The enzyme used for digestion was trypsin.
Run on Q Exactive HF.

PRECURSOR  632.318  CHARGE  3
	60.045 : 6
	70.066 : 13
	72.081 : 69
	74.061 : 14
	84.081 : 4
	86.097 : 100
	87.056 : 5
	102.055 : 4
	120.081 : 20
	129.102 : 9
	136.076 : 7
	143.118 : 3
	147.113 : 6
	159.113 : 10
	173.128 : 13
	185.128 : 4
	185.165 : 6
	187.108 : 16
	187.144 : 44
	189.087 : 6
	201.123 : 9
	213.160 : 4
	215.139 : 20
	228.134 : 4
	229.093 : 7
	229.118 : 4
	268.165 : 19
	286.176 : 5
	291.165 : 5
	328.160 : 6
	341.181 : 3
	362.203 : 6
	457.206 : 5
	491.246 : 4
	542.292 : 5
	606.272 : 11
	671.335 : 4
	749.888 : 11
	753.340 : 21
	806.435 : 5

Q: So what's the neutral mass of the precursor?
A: 1893.932 Da, where the mass equals 3 times (m/z − 1.00728).

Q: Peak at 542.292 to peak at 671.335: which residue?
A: A difference of 129.043 is observed; it matches glutamate (E), residue mass 129.043.

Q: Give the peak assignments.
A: y1+ +K = 147.11 | y1++ = 74.06 | y3+ +GS = 291.17 | y4+ +A = 362.20 | y5+ +E = 491.25 | y6+ +D = 606.27 | y7+ +F = 753.34 | b2+ +TL = 215.14 | b5+ +NNV = 542.29 | b6+ +E = 671.34 | y1-H2O+ = 129.10 | a2+ = 187.14 | int. SL-CO = 173.13 | int. TS = 189.09 | int. SL = 201.12 | int. LN = 228.13 | int. NN = 229.09 | int. VE = 229.12 | int. NNV = 328.16 | int. NNVE = 457.21 | immonium S = 60.05 | immonium V = 72.08 | immonium K-NH3 = 84.08 | immonium L/I = 86.10 | immonium N = 87.06 | immonium E = 102.06 | immonium F = 120.08

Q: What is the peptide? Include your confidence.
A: TLNNVEIGTSLFDEAGSK
Match probability: 99%
Runners-up: n/a

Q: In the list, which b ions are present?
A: b2, b5 and b6.

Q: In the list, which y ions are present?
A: y1, y3, y4, y5, y6 and y7.

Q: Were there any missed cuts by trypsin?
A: It has none.